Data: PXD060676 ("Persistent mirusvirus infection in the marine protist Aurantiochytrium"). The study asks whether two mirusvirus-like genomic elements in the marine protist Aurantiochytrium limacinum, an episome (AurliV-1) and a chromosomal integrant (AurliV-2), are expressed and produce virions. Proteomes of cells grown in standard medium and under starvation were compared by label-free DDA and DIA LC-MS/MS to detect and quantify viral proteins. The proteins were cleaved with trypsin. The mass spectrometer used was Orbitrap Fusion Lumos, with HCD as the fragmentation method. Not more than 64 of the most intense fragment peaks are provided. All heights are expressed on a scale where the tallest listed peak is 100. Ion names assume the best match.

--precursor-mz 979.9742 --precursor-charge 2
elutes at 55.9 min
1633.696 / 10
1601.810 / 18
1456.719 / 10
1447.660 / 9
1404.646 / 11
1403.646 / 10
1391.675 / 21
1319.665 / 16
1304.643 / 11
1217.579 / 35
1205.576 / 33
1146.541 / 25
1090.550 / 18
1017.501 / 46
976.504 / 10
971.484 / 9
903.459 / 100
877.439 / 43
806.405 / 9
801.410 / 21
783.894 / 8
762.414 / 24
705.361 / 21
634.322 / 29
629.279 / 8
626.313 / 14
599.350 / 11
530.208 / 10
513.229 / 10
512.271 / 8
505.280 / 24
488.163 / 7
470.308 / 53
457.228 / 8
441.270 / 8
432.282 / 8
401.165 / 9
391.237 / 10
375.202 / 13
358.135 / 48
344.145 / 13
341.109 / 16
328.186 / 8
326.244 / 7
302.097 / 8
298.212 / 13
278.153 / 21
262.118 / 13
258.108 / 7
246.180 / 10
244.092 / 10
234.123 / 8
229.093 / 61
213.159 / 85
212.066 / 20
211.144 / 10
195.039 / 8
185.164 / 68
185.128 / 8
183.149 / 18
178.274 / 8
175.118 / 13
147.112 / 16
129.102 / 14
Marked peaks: none made
Peptide matches: unassigned
Neutral mass: 1957.934 Da